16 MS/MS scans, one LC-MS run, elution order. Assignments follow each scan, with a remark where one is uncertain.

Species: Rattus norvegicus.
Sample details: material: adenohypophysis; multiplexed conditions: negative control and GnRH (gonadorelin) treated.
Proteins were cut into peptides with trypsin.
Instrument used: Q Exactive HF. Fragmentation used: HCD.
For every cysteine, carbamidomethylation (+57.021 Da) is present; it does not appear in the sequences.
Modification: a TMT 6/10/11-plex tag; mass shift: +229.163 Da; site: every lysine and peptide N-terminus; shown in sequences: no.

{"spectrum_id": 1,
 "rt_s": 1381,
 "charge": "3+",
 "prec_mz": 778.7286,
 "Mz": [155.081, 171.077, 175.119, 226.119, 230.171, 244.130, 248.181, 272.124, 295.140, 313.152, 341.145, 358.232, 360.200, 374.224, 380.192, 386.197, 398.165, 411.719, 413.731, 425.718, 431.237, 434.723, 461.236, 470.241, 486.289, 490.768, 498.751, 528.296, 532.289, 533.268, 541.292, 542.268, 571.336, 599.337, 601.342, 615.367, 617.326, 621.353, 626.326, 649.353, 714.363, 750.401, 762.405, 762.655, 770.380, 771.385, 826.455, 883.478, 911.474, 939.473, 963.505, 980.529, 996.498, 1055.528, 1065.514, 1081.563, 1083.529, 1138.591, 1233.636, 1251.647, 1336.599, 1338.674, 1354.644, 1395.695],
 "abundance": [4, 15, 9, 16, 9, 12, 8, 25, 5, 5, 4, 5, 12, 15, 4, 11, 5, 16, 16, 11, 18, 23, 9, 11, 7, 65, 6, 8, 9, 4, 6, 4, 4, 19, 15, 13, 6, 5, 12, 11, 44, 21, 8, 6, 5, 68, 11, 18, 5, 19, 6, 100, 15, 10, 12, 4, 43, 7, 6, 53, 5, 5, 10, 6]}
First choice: GSPGADGPAGSP[+15.9949]GTPGPQGIAGQR - 90%
Molecular formula: C94[13C]4H157N30[15N]O35 | Backbone bonds with an ion: 17 of 23 | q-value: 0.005 | From protein: Collagen alpha-1(I) chain (Col1a1, P02454) | Species: Rattus norvegicus
Fragment annotation: internal PG = 155.08; internal P[+15.9949]G = 171.08; y1 = 175.12; internal PQ = 226.12; cleaved tag = 230.17; internal P[+15.9949]GT = 272.12; internal SPGA = 313.15; internal PGAD = 341.15; y3 = 360.20; b2 = 374.22; internal PGPQ = 380.19; internal PGADG = 398.17; y8²⁺ = 413.73; y4 = 431.24; y10²⁺ = 490.77; b4 = 528.30; y11-H2O²⁺ = 532.29; y11²⁺ = 541.29; a5 = 571.34; b5 = 599.34; y6 = 601.34; y13-H2O²⁺ = 617.33; y13²⁺ = 626.33; b6 = 714.36; b7 = 771.39; y8 = 826.46; y9 = 883.48; a9 = 911.47; b9 = 939.47; y10-NH3 = 963.51; y10 = 980.53; b10 = 996.50; a11 = 1055.53; b11-H2O = 1065.51; b11 = 1083.53; y12 = 1138.59; y13-H2O = 1233.64; y13 = 1251.65; y14 = 1338.67; b14 = 1354.64; y15 = 1395.70

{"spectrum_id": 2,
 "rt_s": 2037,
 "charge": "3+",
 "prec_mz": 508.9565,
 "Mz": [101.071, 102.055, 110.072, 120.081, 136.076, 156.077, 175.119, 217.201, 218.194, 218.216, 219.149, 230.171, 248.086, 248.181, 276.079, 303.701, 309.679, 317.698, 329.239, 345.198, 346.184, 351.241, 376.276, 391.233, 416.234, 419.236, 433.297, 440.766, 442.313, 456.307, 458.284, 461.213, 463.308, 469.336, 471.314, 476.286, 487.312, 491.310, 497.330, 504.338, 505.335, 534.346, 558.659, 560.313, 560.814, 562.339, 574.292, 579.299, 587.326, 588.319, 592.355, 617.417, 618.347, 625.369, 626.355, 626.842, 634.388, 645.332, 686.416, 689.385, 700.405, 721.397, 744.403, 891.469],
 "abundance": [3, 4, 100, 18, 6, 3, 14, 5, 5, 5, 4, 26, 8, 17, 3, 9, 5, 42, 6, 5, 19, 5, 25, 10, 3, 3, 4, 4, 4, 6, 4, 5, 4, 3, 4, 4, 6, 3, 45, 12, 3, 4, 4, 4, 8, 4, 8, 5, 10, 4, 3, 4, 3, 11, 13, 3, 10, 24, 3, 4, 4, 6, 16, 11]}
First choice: VPAHFVALN[+0.9840]GNR - 98%
Molecular formula: C66[13C]4H110N19[15N]O18 | Backbone bonds with an ion: 9 of 11 | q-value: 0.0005
Fragment annotation: imm(H) = 110.07; imm(F) = 120.08; y1 = 175.12; cleaved tag = 230.17; b4²⁺ = 317.70; b1 = 329.24; y3 = 346.18; b5²⁺ = 391.23; b6²⁺ = 440.77; y4 = 461.21; a3 = 469.34; b7²⁺ = 476.29; b3 = 497.33; y5 = 574.29; b4 = 634.39; y6 = 645.33; y7 = 744.40; y8 = 891.47

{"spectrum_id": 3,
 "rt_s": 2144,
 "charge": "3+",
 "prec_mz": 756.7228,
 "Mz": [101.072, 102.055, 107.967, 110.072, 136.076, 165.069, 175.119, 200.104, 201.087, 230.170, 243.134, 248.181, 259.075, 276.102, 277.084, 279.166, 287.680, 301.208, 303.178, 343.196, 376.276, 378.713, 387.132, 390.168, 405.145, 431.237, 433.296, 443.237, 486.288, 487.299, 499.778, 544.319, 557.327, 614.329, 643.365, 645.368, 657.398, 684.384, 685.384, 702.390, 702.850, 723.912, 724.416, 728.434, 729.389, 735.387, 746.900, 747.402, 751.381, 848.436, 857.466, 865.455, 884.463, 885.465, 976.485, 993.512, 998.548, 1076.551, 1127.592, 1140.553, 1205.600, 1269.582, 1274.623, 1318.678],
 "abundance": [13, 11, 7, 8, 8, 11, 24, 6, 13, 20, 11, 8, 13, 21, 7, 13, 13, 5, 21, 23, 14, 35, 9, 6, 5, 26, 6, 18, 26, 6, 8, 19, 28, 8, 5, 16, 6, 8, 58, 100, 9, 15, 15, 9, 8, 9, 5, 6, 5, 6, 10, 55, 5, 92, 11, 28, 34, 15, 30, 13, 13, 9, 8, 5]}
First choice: AGQAQAELEM[+15.9949]QYGTLQQR isolated at M+1 - 90%
Molecular formula: C92[13C]4H156N27[15N]O33S | Backbone bonds with an ion: 15 of 17 | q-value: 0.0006 | From protein: Golgin B1 (Golgb1, G3V6A8) | Species: Rattus norvegicus
Fragment annotation: imm(Q) = 101.07; imm(E) = 102.06; imm(Y) = 136.08; y1 = 175.12; internal QA = 200.10; internal AE = 201.09; cleaved tag = 230.17; internal EL = 243.13; internal EM[+15.9949]-H2O = 259.08; internal M[+15.9949]Q = 276.10; internal EM[+15.9949] = 277.08; b1 = 301.21; y2 = 303.18; internal TLQ = 343.20; internal EM[+15.9949]Q-H2O = 387.13; internal LEM[+15.9949] = 390.17; internal EM[+15.9949]Q = 405.15; y3 = 431.24; b3 = 486.29; y4 = 544.32; b4 = 557.33; y5 = 645.37; y6-H2O = 684.38; b5 = 685.38; y6 = 702.39; y7-NH3 = 848.44; a7 = 857.47; y7 = 865.46; b7 = 885.47; y8-NH3 = 976.49; y8 = 993.51; b8 = 998.55; y9-CH4SO = 1076.55; b9 = 1127.59; y9 = 1140.55; y10-CH4SO = 1205.60; y10 = 1269.58; b10 = 1274.62; y11-CH4SO = 1318.68

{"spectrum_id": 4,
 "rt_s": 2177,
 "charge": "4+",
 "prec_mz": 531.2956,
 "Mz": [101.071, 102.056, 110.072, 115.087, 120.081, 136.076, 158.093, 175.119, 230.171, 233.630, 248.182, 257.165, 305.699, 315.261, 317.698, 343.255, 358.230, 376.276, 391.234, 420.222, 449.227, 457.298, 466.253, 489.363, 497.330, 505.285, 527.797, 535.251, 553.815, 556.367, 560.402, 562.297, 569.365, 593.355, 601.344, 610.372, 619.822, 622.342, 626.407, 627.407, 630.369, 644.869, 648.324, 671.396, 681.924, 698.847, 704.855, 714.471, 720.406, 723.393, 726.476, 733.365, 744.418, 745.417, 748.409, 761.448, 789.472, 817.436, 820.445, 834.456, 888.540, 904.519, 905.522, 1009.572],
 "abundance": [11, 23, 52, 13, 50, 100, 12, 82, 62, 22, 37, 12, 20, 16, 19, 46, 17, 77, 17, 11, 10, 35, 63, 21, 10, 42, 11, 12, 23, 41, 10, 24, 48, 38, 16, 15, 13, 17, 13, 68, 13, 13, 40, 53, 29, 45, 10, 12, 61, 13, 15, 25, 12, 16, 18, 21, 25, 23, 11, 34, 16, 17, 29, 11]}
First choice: QVVAVTGDGTNDGPALK plus a sodium ion in place of a proton (+21.982 Da), site not determined - 90%
Fragment annotation: imm(Q) = 101.07; cleaved tag = 230.17; b1 = 358.23; y1 = 376.28; b2 = 457.30; y2 = 489.36; b3 = 556.37; y3 = 560.40; y9²⁺ = 562.30; b4-NH3 = 610.37; y10²⁺ = 619.82; b4 = 627.41; y11²⁺ = 648.32; y12²⁺ = 698.85; y5 = 714.47; b5 = 726.48; y6-NH3 = 834.46

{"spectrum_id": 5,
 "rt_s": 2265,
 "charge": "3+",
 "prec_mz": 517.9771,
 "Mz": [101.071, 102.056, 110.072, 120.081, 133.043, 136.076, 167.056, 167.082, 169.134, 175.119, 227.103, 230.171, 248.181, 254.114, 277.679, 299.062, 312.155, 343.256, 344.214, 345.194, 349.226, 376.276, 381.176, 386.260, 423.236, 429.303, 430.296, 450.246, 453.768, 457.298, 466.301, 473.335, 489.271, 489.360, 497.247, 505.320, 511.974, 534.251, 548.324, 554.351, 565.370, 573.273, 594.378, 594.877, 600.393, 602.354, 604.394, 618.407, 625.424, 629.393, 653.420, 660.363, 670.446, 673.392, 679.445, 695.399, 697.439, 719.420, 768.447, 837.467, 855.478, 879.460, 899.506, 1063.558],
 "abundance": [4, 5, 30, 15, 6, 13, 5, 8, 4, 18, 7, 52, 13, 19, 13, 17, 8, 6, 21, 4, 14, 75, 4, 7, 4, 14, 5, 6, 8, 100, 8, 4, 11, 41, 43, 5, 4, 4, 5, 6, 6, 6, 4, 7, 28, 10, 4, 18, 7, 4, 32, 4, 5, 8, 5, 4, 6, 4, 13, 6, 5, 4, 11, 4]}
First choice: NIPVDSPE[-18.0106]LK - 80%
Fragment annotation: cleaved tag = 230.17; internal PVD = 312.16; b1 = 344.21; y4²⁺ = 349.23; y1 = 376.28; a2 = 429.30; b2 = 457.30; y2 = 489.36; prec-H2O³⁺ = 511.97; b3 = 554.35; y3 = 600.39; a4 = 625.42; b4 = 653.42; y4 = 697.44; b5 = 768.45; b6-H2O = 837.47; b6 = 855.48; y6 = 899.51; b8 = 1063.56

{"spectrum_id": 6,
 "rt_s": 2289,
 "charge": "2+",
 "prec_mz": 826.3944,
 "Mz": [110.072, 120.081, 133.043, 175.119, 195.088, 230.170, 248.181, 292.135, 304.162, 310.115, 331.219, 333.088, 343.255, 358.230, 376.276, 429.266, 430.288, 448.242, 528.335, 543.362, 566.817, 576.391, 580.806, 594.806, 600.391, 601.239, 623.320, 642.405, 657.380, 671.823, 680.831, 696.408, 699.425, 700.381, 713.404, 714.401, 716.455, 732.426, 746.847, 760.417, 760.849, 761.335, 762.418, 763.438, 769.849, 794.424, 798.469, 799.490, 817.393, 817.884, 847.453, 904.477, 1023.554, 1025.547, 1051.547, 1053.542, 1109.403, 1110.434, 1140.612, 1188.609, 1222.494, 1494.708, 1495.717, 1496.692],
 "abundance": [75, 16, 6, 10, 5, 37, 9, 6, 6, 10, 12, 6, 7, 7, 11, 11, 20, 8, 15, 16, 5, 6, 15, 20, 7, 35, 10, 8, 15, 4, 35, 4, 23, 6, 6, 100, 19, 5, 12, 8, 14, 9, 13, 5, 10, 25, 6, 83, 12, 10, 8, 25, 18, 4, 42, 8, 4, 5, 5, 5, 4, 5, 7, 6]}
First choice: TVIGCSGFHGDCL - 99%
Molecular formula: C67[13C]4H111N18[15N]O22S2 | Backbone bonds with an ion: 12 of 12 | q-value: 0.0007 | From protein: Proteasome subunit beta type-1 (Psmb1, P18421) | Species: Rattus norvegicus
Fragment annotation: imm(H) = 110.07; imm(F) = 120.08; imm(C(cam)) = 133.04; internal HG = 195.09; cleaved tag = 230.17; y2 = 292.14; internal HGD = 310.12; b1 = 331.22; internal GDC = 333.09; b2 = 430.29; b3 = 543.36; b9²⁺ = 594.81; b4 = 600.39; y5 = 601.24; b10²⁺ = 623.32; b11-H2O²⁺ = 671.82; b11²⁺ = 680.83; a5 = 732.43; b5 = 760.42; b12²⁺ = 760.85; prec-H2O²⁺ = 817.39; prec-NH3²⁺ = 817.88; b6 = 847.45; b7 = 904.48; a8 = 1023.55; b8 = 1051.55; y10 = 1109.40; b9 = 1188.61; y11 = 1222.49

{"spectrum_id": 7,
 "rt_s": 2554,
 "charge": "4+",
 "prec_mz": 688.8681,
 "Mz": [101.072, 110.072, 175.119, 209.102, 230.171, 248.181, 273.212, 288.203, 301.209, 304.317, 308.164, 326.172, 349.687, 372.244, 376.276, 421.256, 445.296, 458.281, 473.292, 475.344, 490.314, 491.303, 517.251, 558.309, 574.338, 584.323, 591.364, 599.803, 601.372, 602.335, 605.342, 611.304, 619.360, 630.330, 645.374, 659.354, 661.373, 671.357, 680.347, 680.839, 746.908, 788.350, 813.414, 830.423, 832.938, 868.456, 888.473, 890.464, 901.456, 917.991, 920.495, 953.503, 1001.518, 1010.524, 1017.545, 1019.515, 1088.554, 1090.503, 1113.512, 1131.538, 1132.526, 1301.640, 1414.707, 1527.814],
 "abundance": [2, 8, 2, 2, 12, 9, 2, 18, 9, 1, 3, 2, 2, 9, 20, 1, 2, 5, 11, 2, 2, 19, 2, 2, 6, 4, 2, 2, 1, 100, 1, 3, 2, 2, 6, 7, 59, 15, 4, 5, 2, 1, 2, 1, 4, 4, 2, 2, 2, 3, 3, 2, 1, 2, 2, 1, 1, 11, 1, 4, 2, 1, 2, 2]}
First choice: QTIGN[-17.0265]SCGTIGLIHAVANNQDK - 45%; or Q[-17.0265]TIGNSCGTIGLIHAVANNQDK - 25%
The peaks do not settle the modification site.
Fragment annotation, taking the likeliest candidate: imm(Q) = 101.07; imm(H) = 110.07; internal HA = 209.10; cleaved tag = 230.17; y1 = 376.28; internal GLIH = 421.26; y2-H2O = 473.29; y2 = 491.30; y3-NH3 = 602.34; y3 = 619.36; y5-NH3 = 830.42; b14²⁺ = 832.94; b15²⁺ = 868.46; y6-NH3 = 901.46; b16²⁺ = 917.99; b17²⁺ = 953.50; b18-H2O²⁺ = 1001.52; b18²⁺ = 1010.52; y7 = 1017.55; b9-H2O = 1113.51; b9 = 1131.54; b11 = 1301.64; b12 = 1414.71; b13 = 1527.81

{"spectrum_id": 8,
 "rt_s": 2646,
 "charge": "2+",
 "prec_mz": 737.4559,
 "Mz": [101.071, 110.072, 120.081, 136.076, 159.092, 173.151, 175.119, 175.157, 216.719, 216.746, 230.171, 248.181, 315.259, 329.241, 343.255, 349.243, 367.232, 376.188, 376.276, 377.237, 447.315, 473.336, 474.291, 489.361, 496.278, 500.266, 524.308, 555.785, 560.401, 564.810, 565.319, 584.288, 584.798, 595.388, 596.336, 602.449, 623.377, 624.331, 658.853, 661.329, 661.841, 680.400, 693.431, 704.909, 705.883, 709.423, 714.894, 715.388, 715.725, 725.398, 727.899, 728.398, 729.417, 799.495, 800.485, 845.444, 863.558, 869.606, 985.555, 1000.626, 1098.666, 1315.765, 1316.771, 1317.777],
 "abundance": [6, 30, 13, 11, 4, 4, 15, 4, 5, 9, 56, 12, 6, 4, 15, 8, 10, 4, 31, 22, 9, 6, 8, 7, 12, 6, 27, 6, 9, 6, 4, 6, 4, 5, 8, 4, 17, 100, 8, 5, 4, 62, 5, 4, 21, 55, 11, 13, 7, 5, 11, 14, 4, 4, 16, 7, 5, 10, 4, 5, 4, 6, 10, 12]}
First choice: LMHNFILK - 90%
Molecular formula: C64[13C]8H118N14[15N]2O14S | Backbone bonds with an ion: 7 of 7 | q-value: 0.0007
Fragment annotation: imm(H) = 110.07; imm(F) = 120.08; cleaved tag = 230.17; a1 = 315.26; b1 = 343.26; y1 = 376.28; b2 = 474.29; y2 = 489.36; y3 = 602.45; b4 = 725.40; y5 = 863.56; b6 = 985.56; y6 = 1000.63

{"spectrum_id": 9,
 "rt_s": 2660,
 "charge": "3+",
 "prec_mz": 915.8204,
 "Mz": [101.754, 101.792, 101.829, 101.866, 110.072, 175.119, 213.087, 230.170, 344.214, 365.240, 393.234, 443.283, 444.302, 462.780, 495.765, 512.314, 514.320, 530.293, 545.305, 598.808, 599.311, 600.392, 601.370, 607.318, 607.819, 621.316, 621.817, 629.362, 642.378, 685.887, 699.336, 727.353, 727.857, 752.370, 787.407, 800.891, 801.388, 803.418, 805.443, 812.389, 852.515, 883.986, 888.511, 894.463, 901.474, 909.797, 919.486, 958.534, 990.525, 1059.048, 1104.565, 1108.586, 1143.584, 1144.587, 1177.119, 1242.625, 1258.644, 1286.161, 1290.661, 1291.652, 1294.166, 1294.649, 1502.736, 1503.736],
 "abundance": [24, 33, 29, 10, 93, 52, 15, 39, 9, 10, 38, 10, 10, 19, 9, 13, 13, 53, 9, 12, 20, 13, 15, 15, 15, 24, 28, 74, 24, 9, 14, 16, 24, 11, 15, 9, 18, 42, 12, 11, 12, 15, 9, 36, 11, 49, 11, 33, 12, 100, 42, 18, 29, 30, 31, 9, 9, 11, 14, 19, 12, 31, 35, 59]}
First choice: YHVPVVVVPEGSASDTQEQAILR + a sodium ion in place of a proton (+21.982 Da) (site open) - 40%
Fragment annotation: imm(H) = 110.07; y1 = 175.12; cleaved tag = 230.17; a1 = 365.24; b1 = 393.23; b6²⁺ = 462.78; b7²⁺ = 512.31; b2 = 530.29; a3 = 601.37; y11-H2O²⁺ = 607.32; y11-H2O²⁺ 13C = 607.82; b3 = 629.36; b10²⁺ = 685.89; y15²⁺ = 812.39; b15²⁺ = 894.46; y8 = 958.53; y20²⁺ = 1059.05; y21²⁺ = 1108.59; y22²⁺ = 1177.12; b22²⁺ = 1286.16

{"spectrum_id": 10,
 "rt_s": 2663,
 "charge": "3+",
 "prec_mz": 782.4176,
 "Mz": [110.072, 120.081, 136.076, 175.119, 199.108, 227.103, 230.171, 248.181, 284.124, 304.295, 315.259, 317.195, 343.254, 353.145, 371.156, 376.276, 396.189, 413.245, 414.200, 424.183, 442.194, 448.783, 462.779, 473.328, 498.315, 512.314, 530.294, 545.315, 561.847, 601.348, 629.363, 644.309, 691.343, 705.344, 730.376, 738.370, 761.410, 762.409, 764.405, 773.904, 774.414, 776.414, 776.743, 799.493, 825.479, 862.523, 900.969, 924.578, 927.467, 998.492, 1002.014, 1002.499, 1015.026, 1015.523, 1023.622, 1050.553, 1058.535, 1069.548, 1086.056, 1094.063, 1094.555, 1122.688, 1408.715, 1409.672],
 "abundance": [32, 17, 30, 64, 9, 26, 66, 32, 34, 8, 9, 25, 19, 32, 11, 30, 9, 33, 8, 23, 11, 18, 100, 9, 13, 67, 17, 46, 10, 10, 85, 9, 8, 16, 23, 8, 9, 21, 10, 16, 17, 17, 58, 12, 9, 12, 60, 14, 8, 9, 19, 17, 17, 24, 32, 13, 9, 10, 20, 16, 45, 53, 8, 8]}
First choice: no confident match

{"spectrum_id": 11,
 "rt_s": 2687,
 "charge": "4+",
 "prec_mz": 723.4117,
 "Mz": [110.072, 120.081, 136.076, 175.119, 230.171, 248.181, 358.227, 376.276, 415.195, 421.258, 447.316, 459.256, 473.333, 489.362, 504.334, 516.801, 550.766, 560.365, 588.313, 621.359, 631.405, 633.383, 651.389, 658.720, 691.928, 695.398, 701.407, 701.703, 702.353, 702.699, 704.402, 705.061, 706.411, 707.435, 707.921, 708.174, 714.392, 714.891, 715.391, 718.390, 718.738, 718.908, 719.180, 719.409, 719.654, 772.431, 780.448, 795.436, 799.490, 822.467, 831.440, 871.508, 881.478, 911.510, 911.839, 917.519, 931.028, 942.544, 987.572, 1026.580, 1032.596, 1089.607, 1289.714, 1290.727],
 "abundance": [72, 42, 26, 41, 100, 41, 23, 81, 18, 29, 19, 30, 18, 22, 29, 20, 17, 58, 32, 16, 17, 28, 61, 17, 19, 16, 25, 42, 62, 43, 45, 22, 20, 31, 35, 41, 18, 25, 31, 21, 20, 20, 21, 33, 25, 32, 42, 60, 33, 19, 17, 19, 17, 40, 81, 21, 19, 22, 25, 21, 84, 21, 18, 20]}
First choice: unidentified

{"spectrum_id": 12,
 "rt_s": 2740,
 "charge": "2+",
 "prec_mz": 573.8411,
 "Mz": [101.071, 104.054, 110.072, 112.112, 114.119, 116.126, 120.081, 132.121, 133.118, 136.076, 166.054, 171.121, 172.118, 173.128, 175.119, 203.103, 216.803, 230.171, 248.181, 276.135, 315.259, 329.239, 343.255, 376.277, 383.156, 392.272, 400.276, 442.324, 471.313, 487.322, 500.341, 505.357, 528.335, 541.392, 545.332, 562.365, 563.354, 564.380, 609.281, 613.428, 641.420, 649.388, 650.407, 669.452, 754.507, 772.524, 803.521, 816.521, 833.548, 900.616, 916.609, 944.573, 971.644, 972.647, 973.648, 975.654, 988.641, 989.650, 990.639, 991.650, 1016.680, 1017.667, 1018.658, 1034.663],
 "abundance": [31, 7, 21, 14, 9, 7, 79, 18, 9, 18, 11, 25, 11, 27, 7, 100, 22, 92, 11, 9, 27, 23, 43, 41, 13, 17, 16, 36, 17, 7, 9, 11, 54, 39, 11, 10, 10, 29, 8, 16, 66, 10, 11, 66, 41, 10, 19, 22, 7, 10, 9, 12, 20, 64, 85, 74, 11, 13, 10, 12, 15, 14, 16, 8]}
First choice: VIVQFQPS - 98%
Molecular formula: C51[13C]4H88N11[15N]O14 | Backbone bonds with an ion: 6 of 7 | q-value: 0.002 | From protein: SEC23-interacting protein (Sec23ip, A6IA18) | Species: Rattus norvegicus
Fragment annotation: imm(Q) = 101.07; imm(F) = 120.08; y2 = 203.10; cleaved tag = 230.17; b1 = 329.24; b2 = 442.32; b3 = 541.39; b4 = 669.45; b5 = 816.52; b6 = 944.57

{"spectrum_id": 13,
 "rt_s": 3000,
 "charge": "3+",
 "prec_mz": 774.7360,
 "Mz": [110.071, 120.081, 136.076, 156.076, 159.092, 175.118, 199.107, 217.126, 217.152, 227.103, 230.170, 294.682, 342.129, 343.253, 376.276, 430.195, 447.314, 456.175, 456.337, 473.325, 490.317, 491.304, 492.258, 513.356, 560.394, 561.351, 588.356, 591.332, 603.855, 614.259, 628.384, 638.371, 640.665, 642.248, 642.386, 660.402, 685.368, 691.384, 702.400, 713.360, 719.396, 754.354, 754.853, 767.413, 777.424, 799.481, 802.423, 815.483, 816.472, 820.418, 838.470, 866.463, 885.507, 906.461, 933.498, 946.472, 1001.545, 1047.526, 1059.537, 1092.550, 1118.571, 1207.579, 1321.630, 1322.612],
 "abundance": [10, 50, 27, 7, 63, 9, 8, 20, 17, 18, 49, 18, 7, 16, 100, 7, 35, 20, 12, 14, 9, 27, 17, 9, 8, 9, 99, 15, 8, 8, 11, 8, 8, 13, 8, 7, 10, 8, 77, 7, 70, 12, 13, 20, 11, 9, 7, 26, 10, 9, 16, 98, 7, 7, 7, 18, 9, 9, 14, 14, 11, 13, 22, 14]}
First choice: FDVQFPEN[+0.9840]NWINPDK - 90%; or FDVQFPENN[+0.9840]WINPDK - 10%
The peaks do not settle the modification site.
Molecular formula: C102[13C]8H158N22[15N]2O31 | Backbone bonds with an ion: 12 of 14 | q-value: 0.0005 | From protein: DnaJ homolog subfamily A member 2 (Dnaja2, O35824) | Species: Rattus norvegicus
Fragment annotation, taking the likeliest candidate: imm(F) = 120.08; imm(W) = 159.09; internal PE-CO = 199.11; internal PE = 227.10; cleaved tag = 230.17; y3²⁺ = 294.68; internal PEN[+0.9840] = 342.13; y1 = 376.28; internal PEN[+0.9840]N = 456.18; y2 = 491.30; b2 = 492.26; y3 = 588.36; b3 = 591.33; internal PEN[+0.9840]NW = 642.25; y4-NH3 = 685.37; y4 = 702.40; b4 = 719.40; y5 = 815.48; a5 = 838.47; b5 = 866.46; b7 = 1092.55; b8 = 1207.58; b9 = 1321.63

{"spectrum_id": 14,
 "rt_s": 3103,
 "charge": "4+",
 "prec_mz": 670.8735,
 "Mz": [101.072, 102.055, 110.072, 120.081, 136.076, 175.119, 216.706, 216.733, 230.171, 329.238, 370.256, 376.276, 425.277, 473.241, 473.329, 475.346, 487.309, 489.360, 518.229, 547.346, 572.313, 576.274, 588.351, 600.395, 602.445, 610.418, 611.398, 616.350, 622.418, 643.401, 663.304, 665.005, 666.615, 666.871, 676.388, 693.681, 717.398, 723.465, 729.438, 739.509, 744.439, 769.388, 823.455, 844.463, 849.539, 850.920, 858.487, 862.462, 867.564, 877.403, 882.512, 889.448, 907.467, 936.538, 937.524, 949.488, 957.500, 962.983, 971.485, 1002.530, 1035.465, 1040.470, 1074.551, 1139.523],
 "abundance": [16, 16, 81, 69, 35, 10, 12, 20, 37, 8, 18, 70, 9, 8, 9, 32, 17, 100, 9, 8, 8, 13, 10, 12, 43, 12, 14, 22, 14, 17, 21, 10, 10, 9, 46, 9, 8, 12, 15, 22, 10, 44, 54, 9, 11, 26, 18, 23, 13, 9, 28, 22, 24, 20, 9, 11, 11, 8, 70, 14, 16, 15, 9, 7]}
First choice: VTVNTNVTDLNDYLQHILK and a sodium ion in place of a proton (+21.982 Da), position not fixed by the fragments - 90%
From protein: Coatomer subunit beta (Copb1, P23514) | Species: Rattus norvegicus
Fragment annotation: imm(Q) = 101.07; imm(H) = 110.07; imm(Y) = 136.08; cleaved tag = 230.17; b1 = 329.24; y4²⁺ = 370.26; y1 = 376.28; y2 = 489.36; y3 = 602.45; b4 = 643.40; prec-NH3⁴⁺ = 666.62; prec-NH3⁴⁺ 13C = 666.87; y4 = 739.51; b5 = 744.44; b6 = 858.49; y12²⁺ = 862.46; y5 = 867.56

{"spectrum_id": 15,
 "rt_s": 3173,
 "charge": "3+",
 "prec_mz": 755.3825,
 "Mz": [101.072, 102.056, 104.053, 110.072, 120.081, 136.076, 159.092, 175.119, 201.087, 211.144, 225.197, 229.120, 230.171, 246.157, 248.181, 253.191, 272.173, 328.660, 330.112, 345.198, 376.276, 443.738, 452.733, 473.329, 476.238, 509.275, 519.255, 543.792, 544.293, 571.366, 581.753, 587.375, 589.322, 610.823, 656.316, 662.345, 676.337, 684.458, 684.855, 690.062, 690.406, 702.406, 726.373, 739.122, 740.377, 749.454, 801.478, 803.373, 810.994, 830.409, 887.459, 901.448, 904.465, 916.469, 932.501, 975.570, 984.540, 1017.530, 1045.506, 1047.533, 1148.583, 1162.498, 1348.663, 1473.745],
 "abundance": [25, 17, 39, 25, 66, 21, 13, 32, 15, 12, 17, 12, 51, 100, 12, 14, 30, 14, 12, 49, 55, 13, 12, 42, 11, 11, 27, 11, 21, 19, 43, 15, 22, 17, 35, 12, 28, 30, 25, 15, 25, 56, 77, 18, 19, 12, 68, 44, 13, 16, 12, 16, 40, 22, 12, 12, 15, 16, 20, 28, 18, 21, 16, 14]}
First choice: N[+0.9840]MLLVMDTAEIFHSADAR - 99%
Molecular formula: C95[13C]4H159N24[15N]O31S2 | Backbone bonds with an ion: 15 of 17 | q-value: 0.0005 | From protein: Golgi brefeldin A resistant guanine nucleotide exchange factor 1 (Gbf1, F1M8X9) | Species: Rattus norvegicus
Fragment annotation: imm(E) = 102.06; imm(M) = 104.05; imm(H) = 110.07; imm(F) = 120.08; y1 = 175.12; internal AE = 201.09; cleaved tag = 230.17; y2 = 246.16; y6²⁺ = 328.66; b1 = 345.20; b2 = 476.24; y5 = 519.26; b3 = 589.32; y6 = 656.32; b4 = 702.41; b5 = 801.48; y7 = 803.37; y8 = 916.47; b6 = 932.50; y9 = 1045.51; b7 = 1047.53; b8 = 1148.58; b10 = 1348.66

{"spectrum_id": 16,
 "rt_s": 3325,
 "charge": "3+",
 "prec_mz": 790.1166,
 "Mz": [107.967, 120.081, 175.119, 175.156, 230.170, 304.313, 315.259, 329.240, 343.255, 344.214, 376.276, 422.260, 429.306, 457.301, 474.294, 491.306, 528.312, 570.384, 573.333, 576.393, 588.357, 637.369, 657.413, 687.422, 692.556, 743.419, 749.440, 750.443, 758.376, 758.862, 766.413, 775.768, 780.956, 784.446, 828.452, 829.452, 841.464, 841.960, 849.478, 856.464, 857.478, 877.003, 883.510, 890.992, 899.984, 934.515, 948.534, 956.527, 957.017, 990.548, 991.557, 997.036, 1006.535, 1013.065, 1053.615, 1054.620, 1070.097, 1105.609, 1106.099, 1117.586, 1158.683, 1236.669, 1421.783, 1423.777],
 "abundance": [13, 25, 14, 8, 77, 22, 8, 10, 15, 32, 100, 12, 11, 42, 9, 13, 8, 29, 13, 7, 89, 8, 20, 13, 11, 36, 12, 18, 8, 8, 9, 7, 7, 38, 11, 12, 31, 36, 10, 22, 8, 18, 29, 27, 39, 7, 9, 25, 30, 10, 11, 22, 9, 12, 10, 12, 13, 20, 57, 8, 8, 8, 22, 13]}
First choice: not identified